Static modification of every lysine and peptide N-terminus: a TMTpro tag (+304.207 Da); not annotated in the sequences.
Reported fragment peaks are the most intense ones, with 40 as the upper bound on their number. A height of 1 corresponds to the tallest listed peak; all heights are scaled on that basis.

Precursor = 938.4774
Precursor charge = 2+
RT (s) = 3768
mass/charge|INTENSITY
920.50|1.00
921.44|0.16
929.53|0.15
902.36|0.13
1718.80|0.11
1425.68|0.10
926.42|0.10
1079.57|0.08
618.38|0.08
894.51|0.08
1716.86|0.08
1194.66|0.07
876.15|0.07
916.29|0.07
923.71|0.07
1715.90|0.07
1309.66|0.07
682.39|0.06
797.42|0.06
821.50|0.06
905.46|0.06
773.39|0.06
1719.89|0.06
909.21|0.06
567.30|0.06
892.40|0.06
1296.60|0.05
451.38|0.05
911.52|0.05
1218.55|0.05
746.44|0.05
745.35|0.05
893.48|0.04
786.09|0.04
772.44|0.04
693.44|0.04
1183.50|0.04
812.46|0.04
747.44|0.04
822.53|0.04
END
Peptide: FDDDEEQLEK, probability 99%
Modified residues: only the fixed ones
Intensity explained: 29%
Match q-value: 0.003
Taxon: Drosophila melanogaster
Neutral mass: 1874.940 Da
Peak identities:
y1	451.38
b2	567.30
b3	682.39
y3	693.44
b4	797.42
y4	821.50
y4 iso1	822.53
b5	926.42
precursor-H2O++	929.53
y6	1079.57
b7	1183.50
y7	1194.66
b8	1296.60
y8	1309.66
b9	1425.68

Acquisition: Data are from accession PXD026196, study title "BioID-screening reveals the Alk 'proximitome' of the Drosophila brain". Material from Drosophila melanogaster was analysed. Sample conditions: material: larval brain; extract: streptavidin pull-down of biotinylated proteins. Protein cleavage by trypsin. Acquisition details: instrument Orbitrap Fusion Lumos, fragmentation CID. Fragments were measured at unit resolution, so match them within 0.5 m/z.